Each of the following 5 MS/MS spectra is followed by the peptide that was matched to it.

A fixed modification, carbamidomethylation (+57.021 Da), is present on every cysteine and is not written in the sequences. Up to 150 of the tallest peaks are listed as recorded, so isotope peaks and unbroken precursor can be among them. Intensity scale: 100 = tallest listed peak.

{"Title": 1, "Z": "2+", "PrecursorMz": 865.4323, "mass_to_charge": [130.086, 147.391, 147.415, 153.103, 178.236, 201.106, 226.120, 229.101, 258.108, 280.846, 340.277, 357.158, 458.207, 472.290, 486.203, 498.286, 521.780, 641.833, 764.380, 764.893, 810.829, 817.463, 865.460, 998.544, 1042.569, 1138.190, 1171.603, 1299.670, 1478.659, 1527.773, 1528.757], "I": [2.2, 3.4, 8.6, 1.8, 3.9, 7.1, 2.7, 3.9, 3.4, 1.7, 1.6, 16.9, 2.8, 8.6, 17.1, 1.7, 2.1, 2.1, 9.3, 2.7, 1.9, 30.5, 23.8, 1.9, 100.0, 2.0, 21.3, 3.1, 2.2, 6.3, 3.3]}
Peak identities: y4 = 472.290, y7 = 817.463, y9 = 1042.569, y9++ = 521.780, y10 = 1171.603, y11 = 1299.670, y13 = 1527.773, y13++ = 764.380, y11-NH3++ = 641.833, PM-CO internal = 201.106, PQ internal = 226.120, PM internal = 229.101, QE internal = 258.108, PMQ internal = 357.158, TPMQ internal = 458.207, PMQE internal = 486.203
Top candidate: TTPMQEPQPFTPISR
Match confidence: 90%
Elemental formula: C76H120N20O24S; Theoretical neutral mass: 1728.8505 Da; Matched intensity: 79%

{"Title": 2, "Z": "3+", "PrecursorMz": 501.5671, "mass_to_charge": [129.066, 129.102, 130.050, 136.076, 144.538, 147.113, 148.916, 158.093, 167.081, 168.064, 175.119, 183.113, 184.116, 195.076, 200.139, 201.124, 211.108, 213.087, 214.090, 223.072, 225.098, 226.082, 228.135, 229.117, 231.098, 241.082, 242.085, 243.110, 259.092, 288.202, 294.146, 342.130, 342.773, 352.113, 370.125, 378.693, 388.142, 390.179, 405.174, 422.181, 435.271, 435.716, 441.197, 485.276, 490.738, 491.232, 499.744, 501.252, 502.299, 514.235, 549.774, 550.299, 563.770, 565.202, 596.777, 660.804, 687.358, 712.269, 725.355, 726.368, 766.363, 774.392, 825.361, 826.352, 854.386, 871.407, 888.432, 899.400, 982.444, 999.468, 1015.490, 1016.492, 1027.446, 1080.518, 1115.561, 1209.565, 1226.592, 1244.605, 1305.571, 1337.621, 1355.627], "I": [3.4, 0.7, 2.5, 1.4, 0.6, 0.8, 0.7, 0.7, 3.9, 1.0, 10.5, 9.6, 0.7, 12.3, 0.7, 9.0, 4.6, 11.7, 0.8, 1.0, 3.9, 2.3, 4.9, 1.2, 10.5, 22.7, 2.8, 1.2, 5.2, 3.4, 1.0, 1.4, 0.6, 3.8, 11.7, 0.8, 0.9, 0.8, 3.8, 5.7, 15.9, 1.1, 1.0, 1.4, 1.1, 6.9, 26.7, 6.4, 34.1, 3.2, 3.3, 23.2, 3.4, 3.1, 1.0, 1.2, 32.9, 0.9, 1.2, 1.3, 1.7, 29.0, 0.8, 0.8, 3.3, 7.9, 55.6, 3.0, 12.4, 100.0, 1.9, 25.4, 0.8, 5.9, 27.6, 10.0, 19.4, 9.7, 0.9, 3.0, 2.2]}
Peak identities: y1 = 175.119, y2 = 288.202, y3 = 435.271, y4 = 550.299, y5 = 687.358, y6 = 774.392, y7 = 888.432, y8 = 1016.492, y9 = 1115.561, y10 = 1244.605, b2 = 259.092, y1-NH3 = 158.093, y6-H2O++ = 378.693, y7-NH3 = 871.407, y7-H2O++ = 435.716, y8-NH3 = 999.468, y8-H2O++ = 499.744, y9-NH3++ = 549.774, y10-H2O = 1226.592, y11-H2O = 1355.627, b2-H2O = 241.082, b3-H2O = 370.125, a2 = 231.098, VQ-CO internal = 200.139, EV-CO internal = 201.124, EV-H2O internal = 211.108, SH internal = 225.098, VQ internal = 228.135, EV internal = 229.117, QN internal = 243.110, b2-H2O isotope = 242.085
Top candidate: EEEVQNSHDFIR
Match confidence: 99%
Elemental formula: C63H95N19O24; Theoretical neutral mass: 1501.6797 Da; Matched intensity: 72%

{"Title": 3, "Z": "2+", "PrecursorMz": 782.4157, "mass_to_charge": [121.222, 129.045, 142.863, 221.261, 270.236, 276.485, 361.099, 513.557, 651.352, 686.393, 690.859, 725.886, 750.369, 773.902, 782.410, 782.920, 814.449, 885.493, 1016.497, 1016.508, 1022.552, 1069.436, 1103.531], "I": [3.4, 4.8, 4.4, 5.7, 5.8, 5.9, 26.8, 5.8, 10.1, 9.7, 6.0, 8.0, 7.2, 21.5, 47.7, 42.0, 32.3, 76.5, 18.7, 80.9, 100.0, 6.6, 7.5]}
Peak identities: y6 = 686.393, y7 = 814.449, y8 = 885.493, y9 = 1022.552, y13++ = 725.886, b7 = 750.369, parent-NH3++ = 773.902
Top candidate: LADELHAQAQQLAR
Match confidence: 90%
Elemental formula: C66H110N22O22; Theoretical neutral mass: 1562.8165 Da; Matched intensity: 47%

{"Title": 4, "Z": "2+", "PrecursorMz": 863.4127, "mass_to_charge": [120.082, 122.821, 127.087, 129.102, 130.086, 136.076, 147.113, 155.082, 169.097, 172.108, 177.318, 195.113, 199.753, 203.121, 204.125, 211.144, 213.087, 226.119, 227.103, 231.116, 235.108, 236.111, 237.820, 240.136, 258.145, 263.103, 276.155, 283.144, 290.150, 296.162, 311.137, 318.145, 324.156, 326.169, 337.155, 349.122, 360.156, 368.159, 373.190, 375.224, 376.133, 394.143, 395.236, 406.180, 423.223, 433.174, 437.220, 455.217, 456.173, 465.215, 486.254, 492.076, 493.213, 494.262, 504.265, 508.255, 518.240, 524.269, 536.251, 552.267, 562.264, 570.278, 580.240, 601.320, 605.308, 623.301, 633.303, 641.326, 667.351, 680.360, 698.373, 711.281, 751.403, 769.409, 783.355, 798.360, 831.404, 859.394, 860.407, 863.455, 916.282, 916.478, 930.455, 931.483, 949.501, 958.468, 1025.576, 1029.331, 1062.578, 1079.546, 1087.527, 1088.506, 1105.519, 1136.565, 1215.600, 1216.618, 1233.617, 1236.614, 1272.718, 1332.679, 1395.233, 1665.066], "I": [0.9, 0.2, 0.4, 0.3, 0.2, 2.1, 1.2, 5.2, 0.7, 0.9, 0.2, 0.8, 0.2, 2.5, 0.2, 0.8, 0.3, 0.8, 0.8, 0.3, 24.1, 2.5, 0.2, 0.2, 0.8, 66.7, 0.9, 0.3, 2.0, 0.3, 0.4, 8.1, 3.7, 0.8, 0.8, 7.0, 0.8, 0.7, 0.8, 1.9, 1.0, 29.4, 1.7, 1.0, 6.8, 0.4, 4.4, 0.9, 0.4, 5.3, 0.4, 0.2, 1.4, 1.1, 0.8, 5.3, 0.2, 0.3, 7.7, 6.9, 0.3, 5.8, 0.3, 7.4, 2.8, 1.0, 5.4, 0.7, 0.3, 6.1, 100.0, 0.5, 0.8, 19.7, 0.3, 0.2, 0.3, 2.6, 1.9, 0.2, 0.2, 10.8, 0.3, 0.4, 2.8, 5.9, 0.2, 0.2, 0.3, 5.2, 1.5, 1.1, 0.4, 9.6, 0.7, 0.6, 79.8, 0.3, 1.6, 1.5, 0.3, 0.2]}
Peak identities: y1 = 147.113, y2 = 276.155, y3 = 375.224, y4 = 504.265, y5 = 601.320, y6 = 698.373, y7 = 769.409, y8 = 916.478, y9 = 1079.546, y10 = 1136.565, y11 = 1233.617, y12 = 1332.679, b2 = 263.103, b3 = 394.143, b4 = 493.213, y1-H2O = 129.102, y1-NH3 = 130.086, y2-H2O = 258.145, y4-H2O = 486.254, y6-H2O = 680.360, y7-H2O = 751.403, y11-H2O = 1215.600, b3-H2O = 376.133, a2 = 235.108, a4 = 465.215, PG-CO internal = 127.087, PG internal = 155.082, AP internal = 169.097, PP internal = 195.113, MV-CO internal = 203.121, PE internal = 227.103, MV internal = 231.116, YF-CO internal = 283.144, YF internal = 311.137, PGY internal = 318.145, PPE internal = 324.156, PEV internal = 326.169, GYF internal = 368.159, PPEV internal = 423.223, PEVE internal = 455.217, PGYFA internal = 536.251, PPEVE internal = 552.267, PGYFAP internal = 633.303, F immonium = 120.082, Y immonium = 136.076, MV-CO internal isotope = 204.125, a2 isotope = 236.111
Top candidate: DFMVPGYFAPPEVEK
Match confidence: 99%
Elemental formula: C82H116N16O23S; Theoretical neutral mass: 1724.8120 Da; Matched intensity: 87%

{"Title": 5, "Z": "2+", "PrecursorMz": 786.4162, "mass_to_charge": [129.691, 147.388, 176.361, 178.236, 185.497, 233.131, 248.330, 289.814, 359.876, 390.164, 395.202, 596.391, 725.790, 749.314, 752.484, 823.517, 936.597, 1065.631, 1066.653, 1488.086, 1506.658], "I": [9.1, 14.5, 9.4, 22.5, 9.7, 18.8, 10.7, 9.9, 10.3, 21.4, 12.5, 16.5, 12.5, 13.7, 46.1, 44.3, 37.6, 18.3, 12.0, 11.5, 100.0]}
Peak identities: y5 = 596.391, y7 = 752.484, y8 = 823.517, y9 = 936.597, y10 = 1065.631, b6 = 749.314, PYE internal = 390.164
Top candidate: MDPYEIAGVPRPVK
Match confidence: 90%
Elemental formula: C71H114N18O20S; Theoretical neutral mass: 1570.8177 Da; Matched intensity: 43%

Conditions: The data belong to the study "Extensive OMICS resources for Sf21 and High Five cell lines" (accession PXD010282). Organisms in this study: Spodoptera frugiperda and Trichoplusia ni. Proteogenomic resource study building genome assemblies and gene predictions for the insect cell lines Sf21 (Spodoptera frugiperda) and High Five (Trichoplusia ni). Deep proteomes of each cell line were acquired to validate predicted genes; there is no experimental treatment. Proteins were proteolysed with trypsin. Charge deconvolution was applied to those fragments whose charge was readable.